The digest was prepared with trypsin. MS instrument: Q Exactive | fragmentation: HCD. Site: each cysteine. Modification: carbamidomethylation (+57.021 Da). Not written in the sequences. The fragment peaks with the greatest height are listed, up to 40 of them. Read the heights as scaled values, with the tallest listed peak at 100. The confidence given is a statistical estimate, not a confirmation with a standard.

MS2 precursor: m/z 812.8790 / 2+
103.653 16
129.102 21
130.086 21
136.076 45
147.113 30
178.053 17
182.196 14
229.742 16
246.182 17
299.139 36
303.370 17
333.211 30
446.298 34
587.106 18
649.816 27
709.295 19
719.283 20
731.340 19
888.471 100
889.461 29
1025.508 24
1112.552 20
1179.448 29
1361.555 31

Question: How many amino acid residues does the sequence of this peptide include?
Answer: 14 residues in total.

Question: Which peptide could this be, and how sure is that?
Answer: YYGESHPTEDISVK
Certainty: 0.99

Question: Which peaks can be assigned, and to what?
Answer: 129.102 is y1-H2O+, 130.086 is y1-NH3+, 136.076 is imm Y, 147.113 is y1+, 246.182 is y2+, 299.139 is a2+, 333.211 is y3+, 446.298 is y4+, 649.816 is y12++, 719.283 is b6-H2O+, 731.340 is y13++, 888.471 is y8+, 1025.508 is y9+, 1112.552 is y10+, 1179.448 is b10+, 1361.555 is b12-H2O+